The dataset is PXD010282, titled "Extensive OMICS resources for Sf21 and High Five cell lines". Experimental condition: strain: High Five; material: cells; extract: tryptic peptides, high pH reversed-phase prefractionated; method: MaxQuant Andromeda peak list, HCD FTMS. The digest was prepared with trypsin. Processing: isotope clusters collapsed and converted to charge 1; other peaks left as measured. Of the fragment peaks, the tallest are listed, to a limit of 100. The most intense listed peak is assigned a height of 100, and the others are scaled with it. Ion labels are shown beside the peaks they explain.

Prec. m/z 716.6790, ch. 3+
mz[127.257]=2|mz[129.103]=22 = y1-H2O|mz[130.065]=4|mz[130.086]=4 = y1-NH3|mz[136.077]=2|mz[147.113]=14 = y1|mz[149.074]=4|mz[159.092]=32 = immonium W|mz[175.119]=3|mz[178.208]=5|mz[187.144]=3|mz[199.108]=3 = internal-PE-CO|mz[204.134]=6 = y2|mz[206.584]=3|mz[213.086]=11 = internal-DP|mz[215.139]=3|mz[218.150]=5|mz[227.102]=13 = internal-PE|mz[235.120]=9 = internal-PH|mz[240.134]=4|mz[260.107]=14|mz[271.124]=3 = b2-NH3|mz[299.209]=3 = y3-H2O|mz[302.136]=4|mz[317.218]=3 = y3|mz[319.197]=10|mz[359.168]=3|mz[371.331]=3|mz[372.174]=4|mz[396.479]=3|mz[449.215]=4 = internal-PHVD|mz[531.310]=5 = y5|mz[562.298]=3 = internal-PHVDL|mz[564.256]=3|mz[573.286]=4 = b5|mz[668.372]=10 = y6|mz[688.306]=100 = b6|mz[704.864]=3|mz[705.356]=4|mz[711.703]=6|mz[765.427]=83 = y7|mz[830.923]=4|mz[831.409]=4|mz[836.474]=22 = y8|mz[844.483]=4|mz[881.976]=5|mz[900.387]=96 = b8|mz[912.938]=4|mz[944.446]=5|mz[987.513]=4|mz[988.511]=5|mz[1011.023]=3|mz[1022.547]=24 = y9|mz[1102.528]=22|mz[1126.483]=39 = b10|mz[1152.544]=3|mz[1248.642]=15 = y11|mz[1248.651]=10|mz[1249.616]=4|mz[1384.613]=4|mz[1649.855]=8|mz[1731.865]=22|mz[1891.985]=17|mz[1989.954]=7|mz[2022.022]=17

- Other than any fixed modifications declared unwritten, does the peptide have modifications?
  No modifications to list.

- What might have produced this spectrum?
    MREGVDPDPEWAPHVDLGK - firm